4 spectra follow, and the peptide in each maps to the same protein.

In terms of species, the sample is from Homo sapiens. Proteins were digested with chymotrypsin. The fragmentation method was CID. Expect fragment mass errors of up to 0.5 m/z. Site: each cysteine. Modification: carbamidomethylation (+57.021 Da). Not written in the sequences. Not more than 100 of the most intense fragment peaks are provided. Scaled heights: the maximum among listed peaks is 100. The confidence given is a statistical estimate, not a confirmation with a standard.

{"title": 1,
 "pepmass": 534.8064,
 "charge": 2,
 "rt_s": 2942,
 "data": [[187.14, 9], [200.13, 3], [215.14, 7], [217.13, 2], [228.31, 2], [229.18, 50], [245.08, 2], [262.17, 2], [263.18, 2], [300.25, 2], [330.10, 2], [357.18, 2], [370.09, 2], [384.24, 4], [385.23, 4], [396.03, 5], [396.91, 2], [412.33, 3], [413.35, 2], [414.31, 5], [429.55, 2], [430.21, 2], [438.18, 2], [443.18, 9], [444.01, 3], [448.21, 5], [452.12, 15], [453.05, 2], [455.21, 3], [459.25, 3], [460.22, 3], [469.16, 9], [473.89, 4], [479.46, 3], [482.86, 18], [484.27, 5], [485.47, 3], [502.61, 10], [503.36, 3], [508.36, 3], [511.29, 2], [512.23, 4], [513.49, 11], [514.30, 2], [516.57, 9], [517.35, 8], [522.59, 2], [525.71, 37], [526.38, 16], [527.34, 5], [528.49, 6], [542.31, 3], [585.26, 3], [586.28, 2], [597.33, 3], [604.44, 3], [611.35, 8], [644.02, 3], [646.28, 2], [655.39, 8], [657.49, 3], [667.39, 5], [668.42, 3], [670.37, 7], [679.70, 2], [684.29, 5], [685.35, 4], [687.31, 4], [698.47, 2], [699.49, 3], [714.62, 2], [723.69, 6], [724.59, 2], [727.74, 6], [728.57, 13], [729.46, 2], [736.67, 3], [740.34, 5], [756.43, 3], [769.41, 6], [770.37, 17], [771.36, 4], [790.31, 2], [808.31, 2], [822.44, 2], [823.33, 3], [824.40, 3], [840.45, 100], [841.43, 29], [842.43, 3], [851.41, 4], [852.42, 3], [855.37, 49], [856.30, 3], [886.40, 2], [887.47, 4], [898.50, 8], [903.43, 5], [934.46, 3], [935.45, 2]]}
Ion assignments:
y2: 229.18
y3: 300.25
y4: 357.18
b4: 412.33
y5: 414.31
b10++: 469.16
precursor-H2O++: 525.71
y6: 542.31
b6: 655.39
b8: 769.41
y8: 770.37
y8 iso1: 771.36
b9-H2O: 822.44
b9: 840.45
b9 iso1: 841.43
y9: 898.50
Candidate: GIKLDQGGAPL [99%]

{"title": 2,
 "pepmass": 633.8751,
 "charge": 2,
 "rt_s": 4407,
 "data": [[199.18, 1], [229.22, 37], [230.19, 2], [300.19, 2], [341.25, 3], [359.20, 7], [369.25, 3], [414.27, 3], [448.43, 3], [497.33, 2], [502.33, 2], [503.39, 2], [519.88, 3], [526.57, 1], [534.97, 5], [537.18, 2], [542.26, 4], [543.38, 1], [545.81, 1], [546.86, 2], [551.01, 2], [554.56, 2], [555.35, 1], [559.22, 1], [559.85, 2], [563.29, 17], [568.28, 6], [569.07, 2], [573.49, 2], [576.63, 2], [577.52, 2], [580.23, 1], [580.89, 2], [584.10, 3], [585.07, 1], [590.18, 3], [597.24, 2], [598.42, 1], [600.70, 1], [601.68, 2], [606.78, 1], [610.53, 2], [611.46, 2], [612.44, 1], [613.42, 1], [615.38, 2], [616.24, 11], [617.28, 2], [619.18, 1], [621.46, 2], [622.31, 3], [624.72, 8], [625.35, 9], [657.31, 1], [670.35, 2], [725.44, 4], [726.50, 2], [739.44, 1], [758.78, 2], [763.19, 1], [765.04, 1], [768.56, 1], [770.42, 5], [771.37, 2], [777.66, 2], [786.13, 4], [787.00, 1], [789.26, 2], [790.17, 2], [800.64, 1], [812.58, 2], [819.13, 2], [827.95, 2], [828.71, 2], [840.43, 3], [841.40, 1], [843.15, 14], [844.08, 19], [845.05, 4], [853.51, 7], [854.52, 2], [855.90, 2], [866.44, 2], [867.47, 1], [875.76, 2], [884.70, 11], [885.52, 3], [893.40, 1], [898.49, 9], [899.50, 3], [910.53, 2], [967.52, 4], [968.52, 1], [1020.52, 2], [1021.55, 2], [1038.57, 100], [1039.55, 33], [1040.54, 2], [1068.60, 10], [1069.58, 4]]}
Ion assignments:
y2: 229.22
a4: 341.25
b4: 369.25
y5: 414.27
y11++: 534.97
y6: 542.26
y6 iso1: 543.38
b6: 610.53
b7: 725.44
b7 iso1: 726.50
y8: 770.42
y8 iso1: 771.37
b8: 853.51
b8 iso1: 854.52
y9: 898.49
y9 iso1: 899.50
b10: 967.52
b10 iso1: 968.52
b11-NH3: 1021.55
b11: 1038.57
b11 iso1: 1039.55
y11: 1068.60
y11 iso1: 1069.58
Candidate: VVGIKLDQGGAPL [99%]

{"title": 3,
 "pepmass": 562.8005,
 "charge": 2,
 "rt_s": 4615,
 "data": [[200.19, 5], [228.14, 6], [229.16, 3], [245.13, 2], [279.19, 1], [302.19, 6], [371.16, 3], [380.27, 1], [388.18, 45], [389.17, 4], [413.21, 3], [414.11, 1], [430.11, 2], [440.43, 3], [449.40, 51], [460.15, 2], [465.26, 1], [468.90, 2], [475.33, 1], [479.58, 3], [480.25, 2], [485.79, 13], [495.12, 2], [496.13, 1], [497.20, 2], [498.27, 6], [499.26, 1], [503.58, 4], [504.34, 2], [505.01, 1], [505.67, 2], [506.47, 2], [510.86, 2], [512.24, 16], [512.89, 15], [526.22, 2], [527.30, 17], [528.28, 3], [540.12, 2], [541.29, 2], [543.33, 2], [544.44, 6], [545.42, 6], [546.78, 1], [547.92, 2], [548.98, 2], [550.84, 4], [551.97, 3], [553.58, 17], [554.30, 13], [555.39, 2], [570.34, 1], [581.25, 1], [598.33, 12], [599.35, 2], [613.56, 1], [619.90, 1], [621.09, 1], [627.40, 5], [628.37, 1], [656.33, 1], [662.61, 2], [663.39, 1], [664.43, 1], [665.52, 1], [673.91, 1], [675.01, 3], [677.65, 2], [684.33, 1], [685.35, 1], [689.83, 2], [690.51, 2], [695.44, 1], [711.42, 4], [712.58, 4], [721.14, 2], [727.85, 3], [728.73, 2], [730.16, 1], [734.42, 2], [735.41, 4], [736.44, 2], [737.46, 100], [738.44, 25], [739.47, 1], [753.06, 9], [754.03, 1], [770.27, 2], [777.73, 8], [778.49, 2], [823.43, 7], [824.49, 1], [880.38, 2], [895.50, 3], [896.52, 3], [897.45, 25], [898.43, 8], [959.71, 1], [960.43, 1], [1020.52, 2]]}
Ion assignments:
a2: 200.19
b2: 228.14
y2: 302.19
b3-NH3: 371.16
b3: 388.18
b3 iso1: 389.17
y3-NH3: 413.21
y7++: 449.40
y4: 527.30
y4 iso1: 528.28
precursor-H2O++: 553.58
b5: 598.33
b5 iso1: 599.35
y6: 737.46
y6 iso1: 738.44
b7: 823.43
b7 iso1: 824.49
y7: 897.45
y7 iso1: 898.43
Candidate: NLCPLPKPW [99%]

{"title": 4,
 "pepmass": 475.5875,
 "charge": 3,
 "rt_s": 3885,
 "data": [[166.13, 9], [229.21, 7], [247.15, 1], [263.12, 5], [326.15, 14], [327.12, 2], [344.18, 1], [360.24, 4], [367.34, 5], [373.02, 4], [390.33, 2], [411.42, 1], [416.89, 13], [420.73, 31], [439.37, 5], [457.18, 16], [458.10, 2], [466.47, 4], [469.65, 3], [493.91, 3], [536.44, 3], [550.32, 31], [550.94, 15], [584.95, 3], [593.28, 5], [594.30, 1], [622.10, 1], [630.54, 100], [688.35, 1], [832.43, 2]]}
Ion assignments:
y1: 166.13
y2: 326.15
b8++: 416.89
b12+++: 420.73
y3: 439.37
y9-H2O++ or b9-NH3++: 457.18
precursor-H2O+++: 469.65
b10++: 493.91
b11++: 550.32
y5: 593.28
y5 iso1: 594.30
b12++: 630.54
b8: 832.43
Candidate: HRTVPAAVPGICF [99%]

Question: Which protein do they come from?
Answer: Fructose-bisphosphate aldolase B (ALDOB, P05062).

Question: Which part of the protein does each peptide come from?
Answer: VVGIKLDQGGAPL (104-116), GIKLDQGGAPL (106-116), HRTVPAAVPGICF (258-270), NLCPLPKPW (288-296).

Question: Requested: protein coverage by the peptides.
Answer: In residues: 35 of 364, or 10%.